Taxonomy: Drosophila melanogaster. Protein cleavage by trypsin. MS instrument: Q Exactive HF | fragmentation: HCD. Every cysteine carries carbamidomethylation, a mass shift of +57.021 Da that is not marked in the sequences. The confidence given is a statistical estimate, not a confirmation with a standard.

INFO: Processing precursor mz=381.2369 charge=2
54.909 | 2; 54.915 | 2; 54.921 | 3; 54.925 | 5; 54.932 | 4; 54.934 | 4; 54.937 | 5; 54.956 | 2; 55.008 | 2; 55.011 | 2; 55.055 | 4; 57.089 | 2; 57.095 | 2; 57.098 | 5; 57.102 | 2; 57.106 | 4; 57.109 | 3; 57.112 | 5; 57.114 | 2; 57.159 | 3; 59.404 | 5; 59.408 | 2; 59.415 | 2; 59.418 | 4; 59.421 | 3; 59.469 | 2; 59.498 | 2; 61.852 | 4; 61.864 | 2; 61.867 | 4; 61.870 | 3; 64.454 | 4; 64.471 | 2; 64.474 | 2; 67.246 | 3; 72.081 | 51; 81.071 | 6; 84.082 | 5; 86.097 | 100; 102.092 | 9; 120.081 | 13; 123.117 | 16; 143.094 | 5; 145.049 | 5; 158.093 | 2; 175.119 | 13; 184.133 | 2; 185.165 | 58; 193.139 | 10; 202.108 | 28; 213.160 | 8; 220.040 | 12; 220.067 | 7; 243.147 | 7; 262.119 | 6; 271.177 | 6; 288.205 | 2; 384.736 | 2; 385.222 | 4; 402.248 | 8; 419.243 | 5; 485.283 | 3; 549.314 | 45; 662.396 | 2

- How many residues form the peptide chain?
  A total of 7 residues.

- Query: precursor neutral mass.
  Result 760.459 Da; calc: (m/z − 1.00728) × 2.

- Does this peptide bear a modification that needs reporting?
  None.

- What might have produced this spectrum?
  LVFGGIR [90%]

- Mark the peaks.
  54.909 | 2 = unassigned; 54.915 | 2 = unassigned; 54.921 | 3 = unassigned; 54.925 | 5 = unassigned; 54.932 | 4 = unassigned; 54.934 | 4 = unassigned; 54.937 | 5 = unassigned; 54.956 | 2 = unassigned; 55.008 | 2 = unassigned; 55.011 | 2 = unassigned; 55.055 | 4 = unassigned; 57.089 | 2 = unassigned; 57.095 | 2 = unassigned; 57.098 | 5 = unassigned; 57.102 | 2 = unassigned; 57.106 | 4 = unassigned; 57.109 | 3 = unassigned; 57.112 | 5 = unassigned; 57.114 | 2 = unassigned; 57.159 | 3 = unassigned; 59.404 | 5 = unassigned; 59.408 | 2 = unassigned; 59.415 | 2 = unassigned; 59.418 | 4 = unassigned; 59.421 | 3 = unassigned; 59.469 | 2 = unassigned; 59.498 | 2 = unassigned; 61.852 | 4 = unassigned; 61.864 | 2 = unassigned; 61.867 | 4 = unassigned; 61.870 | 3 = unassigned; 64.454 | 4 = unassigned; 64.471 | 2 = unassigned; 64.474 | 2 = unassigned; 67.246 | 3 = unassigned; 72.081 | 51 = Imm-V; 81.071 | 6 = unassigned; 84.082 | 5 = unassigned; 86.097 | 100 = Imm-L/I; 102.092 | 9 = unassigned; 120.081 | 13 = Imm-F; 123.117 | 16 = unassigned; 143.094 | 5 = unassigned; 145.049 | 5 = unassigned; 158.093 | 2 = y1-NH3; 175.119 | 13 = y1; 184.133 | 2 = unassigned; 185.165 | 58 = a2; 193.139 | 10 = unassigned; 202.108 | 28 = unassigned; 213.160 | 8 = b2; 220.040 | 12 = unassigned; 220.067 | 7 = unassigned; 243.147 | 7 = unassigned; 262.119 | 6 = internal FGG; 271.177 | 6 = y2-NH3; 288.205 | 2 = y2; 384.736 | 2 = unassigned; 385.222 | 4 = y4-NH3; 402.248 | 8 = y4; 419.243 | 5 = unassigned; 485.283 | 3 = unassigned; 549.314 | 45 = y5; 662.396 | 2 = unassigned

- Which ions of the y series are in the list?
  y1, y2, y4 and y5.

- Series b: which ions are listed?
  b2.

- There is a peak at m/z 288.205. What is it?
  m/z 288.205: y2, the last 2 residues (IR), charge 1+.